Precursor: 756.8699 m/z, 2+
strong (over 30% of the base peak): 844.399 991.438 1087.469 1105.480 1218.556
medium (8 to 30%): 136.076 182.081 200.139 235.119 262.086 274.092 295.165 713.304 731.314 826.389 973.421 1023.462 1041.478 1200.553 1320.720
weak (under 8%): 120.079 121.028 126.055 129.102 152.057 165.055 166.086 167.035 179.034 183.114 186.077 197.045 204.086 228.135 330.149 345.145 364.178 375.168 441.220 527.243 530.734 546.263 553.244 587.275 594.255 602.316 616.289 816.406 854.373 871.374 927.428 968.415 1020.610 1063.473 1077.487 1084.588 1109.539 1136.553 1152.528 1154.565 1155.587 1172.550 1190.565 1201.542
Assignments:
y1	182.081
y2	295.165
b2	235.119
b5	616.289
b6	731.314
b7	844.399
b8	991.438
b9	1105.480
b9^2+	553.244
b10	1218.556
b3-18	364.178
b4-18	527.243
b6-18	713.304
b7-18	826.389
b8-18	973.421
b9-64	1041.478
b9-18	1087.469
b10-64	1154.565
b10-18	1200.553
b10-17	1201.542
a7	816.406
a9	1077.487
a10	1190.565
int NI-28	200.139
int NI	228.135
int M[Oxidation]N	262.086
int LM[Oxidation]N	375.168
int PFYAD	594.255
F immonium	120.079
Y immonium	136.076
Peptide call: HPFYADLM[Oxidation]NILY, 0.99
PTMs: oxidation on M8; Elemental formula: C72H101N15O19S; Error: +8.8 ppm; Matched intensity: 79%; Cleavages seen: 8 of 11; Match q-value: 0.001; Protein's organism: Homo sapiens; Observed mass: 1511.725 Da; Order not fixed by the main ion series: H1-P2, F3-A5

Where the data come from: The analysed material came from Homo sapiens. Conditions of this sample: strain: C1R.B*35:01; material: B-lymphoblastoid cells; genotype: transfected with HLA-B*35:01; treatment: uninfected; extract: HLA class I peptides immunopurified with W6/32 antibody; fraction: pool 6. The spectra come from peptides that were not subjected to protease digestion. The instrument in this experiment was Q Exactive.